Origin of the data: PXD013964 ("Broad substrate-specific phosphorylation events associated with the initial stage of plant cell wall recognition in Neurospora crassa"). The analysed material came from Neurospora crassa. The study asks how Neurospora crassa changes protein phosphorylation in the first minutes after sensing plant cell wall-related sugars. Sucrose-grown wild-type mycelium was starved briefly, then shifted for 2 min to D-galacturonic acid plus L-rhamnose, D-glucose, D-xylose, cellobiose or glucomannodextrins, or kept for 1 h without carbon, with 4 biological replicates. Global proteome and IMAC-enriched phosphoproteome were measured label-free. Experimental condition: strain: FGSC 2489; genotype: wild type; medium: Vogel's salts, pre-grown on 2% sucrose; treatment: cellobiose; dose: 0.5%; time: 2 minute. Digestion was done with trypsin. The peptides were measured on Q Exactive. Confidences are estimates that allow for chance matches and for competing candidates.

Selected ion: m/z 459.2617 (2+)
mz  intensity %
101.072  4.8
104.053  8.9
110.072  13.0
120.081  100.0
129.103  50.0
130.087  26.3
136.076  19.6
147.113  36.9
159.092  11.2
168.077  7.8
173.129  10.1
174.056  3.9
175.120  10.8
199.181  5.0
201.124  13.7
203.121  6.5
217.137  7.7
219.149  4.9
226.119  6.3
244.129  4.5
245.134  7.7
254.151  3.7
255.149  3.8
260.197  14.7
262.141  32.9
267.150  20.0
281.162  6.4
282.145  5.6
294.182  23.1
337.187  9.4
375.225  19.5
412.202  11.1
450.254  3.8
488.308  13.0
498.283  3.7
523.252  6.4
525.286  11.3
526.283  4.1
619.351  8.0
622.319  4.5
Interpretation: QGLMLLDK
Estimated confidence: 0.99
Formula: C40H72N10O12S | Monoisotopic mass: 916.5052 Da | Mass error: +4.0 ppm | Matched intensity: 44% | Cleavages seen: 5 of 7 | Protein match: type I protein arginine methyltransferase (prm-3, Q1K5I1) | Position in protein: 529-536 | Taxon: Neurospora crassa | Measured neutral mass: 916.509 Da | Order not fixed by the main ion series: Q1-L3
Matched peaks: y1-H2O 129.103; y1 147.113; y2 262.141; y1-NH3 130.087; y3 375.225; y4 488.308; b5-H2O 525.286; b4-H2O 412.202; M immonium 104.053; y5 619.351; b2-H2O 168.077; b3-H2O 281.162; b3-NH3 282.145; a1 101.072; y2-H2O 244.129; prec-H2O²⁺ 450.254